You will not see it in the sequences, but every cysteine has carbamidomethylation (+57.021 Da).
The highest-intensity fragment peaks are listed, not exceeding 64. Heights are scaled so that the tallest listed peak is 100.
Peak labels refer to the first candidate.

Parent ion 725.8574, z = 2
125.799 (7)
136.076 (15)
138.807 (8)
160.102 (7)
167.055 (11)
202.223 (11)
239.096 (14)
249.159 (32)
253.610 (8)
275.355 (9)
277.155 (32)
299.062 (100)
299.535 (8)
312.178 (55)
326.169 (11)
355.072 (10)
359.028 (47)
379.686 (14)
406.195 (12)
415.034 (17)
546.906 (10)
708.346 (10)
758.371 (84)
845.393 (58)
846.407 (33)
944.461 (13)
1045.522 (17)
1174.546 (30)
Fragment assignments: 312.178 [y2], 758.371 [y6], 379.686 [y6(2+)], 845.393 [y7], 944.461 [y8], 1045.522 [y9], 1174.546 [y10], 277.155 [b2], 406.195 [b3], 249.159 [a2], 136.076 [imm Y]
What it could be:
1. YLETVSPPHDHR 99%
Formula: C64H95N19O20; Matched intensity: 53%; Bonds covered: 6 of 11; Observed mass: 1449.700 Da; Order taken from the database: Y1-L2, P7-D10, H11-R12

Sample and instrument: Species in the dataset: Spodoptera frugiperda and Trichoplusia ni. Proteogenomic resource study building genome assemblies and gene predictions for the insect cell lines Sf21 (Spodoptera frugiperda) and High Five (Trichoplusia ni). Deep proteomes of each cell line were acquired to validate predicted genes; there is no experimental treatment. Experimental condition: strain: High Five; material: cells; extract: tryptic peptides, high pH reversed-phase prefractionated; method: MaxQuant Andromeda peak list, HCD FTMS. Digestion of the proteins employed trypsin. The software merged each recognised isotope cluster into one peak at charge 1.